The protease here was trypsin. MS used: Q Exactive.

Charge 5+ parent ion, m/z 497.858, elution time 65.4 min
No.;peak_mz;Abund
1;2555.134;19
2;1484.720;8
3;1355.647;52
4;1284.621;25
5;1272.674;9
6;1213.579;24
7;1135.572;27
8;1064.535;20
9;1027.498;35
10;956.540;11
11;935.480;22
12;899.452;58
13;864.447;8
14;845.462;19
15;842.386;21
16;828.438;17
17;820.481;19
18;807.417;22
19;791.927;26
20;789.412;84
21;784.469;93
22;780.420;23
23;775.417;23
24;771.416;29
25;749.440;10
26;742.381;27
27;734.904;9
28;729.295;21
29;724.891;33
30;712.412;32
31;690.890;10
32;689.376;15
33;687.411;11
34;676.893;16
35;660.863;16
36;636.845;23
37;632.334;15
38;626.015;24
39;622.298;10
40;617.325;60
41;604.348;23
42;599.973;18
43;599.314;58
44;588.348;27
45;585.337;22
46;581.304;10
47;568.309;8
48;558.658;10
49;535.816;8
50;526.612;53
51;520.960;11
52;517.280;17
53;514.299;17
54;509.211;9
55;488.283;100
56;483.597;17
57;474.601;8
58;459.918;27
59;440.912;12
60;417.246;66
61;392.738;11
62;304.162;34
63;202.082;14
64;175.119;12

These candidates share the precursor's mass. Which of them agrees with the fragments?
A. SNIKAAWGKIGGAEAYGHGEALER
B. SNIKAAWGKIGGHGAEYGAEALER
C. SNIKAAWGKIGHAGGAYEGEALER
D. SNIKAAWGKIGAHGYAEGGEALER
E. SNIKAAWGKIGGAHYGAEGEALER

Option B, SNIKAAWGKIGGHGAEYGAEALER. b and y ions matched to peaks: 11 for A, 21 for B, 13 for C, 11 for D and 11 for E.

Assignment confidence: 99%
Explained peaks: 175.119 -> y1 +R, 304.162 -> y2 +E, 417.246 -> y3 +L, 488.283 -> y4 +A, 617.325 -> y5 +E, 202.082 -> b2 +SN, 514.299 -> b5 +IKA, 585.337 -> b6 +A, 771.416 -> b7 +W, 828.438 -> b8 +G, 956.540 -> b9 +K, 660.863 -> b13^2+, 440.912 -> b13^3+, 689.376 -> b14^2+ +G, 459.918 -> b14^3+, 724.891 -> b15^2+ +A, 483.597 -> b15^3+, 789.412 -> b16^2+ +E, 526.612 -> b16^3+, 899.452 -> b18^2+ +YG, 599.973 -> b18^3+, 599.314 -> y5-H2O, 568.309 -> b6-NH3